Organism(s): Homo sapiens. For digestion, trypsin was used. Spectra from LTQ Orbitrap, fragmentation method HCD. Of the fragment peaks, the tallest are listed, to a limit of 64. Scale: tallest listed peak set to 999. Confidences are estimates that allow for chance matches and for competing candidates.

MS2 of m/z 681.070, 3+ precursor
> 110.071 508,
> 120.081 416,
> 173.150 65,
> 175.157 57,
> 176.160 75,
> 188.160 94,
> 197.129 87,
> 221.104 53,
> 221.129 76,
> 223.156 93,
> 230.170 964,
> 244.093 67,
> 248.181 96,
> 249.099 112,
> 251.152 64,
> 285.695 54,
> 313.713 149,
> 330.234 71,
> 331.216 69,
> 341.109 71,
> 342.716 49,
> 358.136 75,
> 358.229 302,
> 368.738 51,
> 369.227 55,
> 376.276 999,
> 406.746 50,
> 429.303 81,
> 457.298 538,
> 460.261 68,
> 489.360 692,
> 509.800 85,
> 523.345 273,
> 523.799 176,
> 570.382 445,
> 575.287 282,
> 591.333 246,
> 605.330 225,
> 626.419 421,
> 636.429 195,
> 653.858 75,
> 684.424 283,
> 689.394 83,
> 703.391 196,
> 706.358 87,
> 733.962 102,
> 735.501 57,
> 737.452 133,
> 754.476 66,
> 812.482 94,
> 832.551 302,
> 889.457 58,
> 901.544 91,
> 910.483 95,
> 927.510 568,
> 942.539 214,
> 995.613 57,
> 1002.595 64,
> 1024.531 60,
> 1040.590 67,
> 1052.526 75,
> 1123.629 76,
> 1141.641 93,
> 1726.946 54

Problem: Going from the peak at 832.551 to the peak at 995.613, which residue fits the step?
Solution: Difference 163.062, in line with tyrosine (Y) (residue mass 163.063).

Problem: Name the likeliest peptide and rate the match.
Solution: [TMT6plex]-TEDGGK[TMT6plex]YPVIFK[TMT6plex]
P(correct): 99%

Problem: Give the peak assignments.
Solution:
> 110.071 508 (unknown),
> 120.081 416 (immonium F),
> 173.150 65 (unknown),
> 175.157 57 (unknown),
> 176.160 75 (unknown),
> 188.160 94 (unknown),
> 197.129 87 (unknown),
> 221.104 53 (unknown),
> 221.129 76 (unknown),
> 223.156 93 (unknown),
> 230.170 964 (whole tag),
> 244.093 67 (unknown),
> 248.181 96 (unknown),
> 249.099 112 (unknown),
> 251.152 64 (unknown),
> 285.695 54 (unknown),
> 313.713 149 (unknown),
> 330.234 71 (unknown),
> 331.216 69 (b1+),
> 341.109 71 (unknown),
> 342.716 49 (unknown),
> 358.136 75 (unknown),
> 358.229 302 (unknown),
> 368.738 51 (unknown),
> 369.227 55 (unknown),
> 376.276 999 (y1+),
> 406.746 50 (unknown),
> 429.303 81 (unknown),
> 457.298 538 (unknown),
> 460.261 68 (b2+),
> 489.360 692 (unknown),
> 509.800 85 (unknown),
> 523.345 273 (y2+),
> 523.799 176 (b6++),
> 570.382 445 (unknown),
> 575.287 282 (b3+),
> 591.333 246 (unknown),
> 605.330 225 (b7++),
> 626.419 421 (unknown),
> 636.429 195 (y3+),
> 653.858 75 (b8++),
> 684.424 283 (unknown),
> 689.394 83 (unknown),
> 703.391 196 (b9++),
> 706.358 87 (unknown),
> 733.962 102 (y9++),
> 735.501 57 (y4+),
> 737.452 133 (unknown),
> 754.476 66 (unknown),
> 812.482 94 (unknown),
> 832.551 302 (y5+),
> 889.457 58 (unknown),
> 901.544 91 (unknown),
> 910.483 95 (unknown),
> 927.510 568 (unknown),
> 942.539 214 (unknown),
> 995.613 57 (y6+),
> 1002.595 64 (unknown),
> 1024.531 60 (unknown),
> 1040.590 67 (unknown),
> 1052.526 75 (unknown),
> 1123.629 76 (unknown),
> 1141.641 93 (unknown),
> 1726.946 54 (unknown)

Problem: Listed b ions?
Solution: b1, b2, b3, b6, b7, b8 and b9.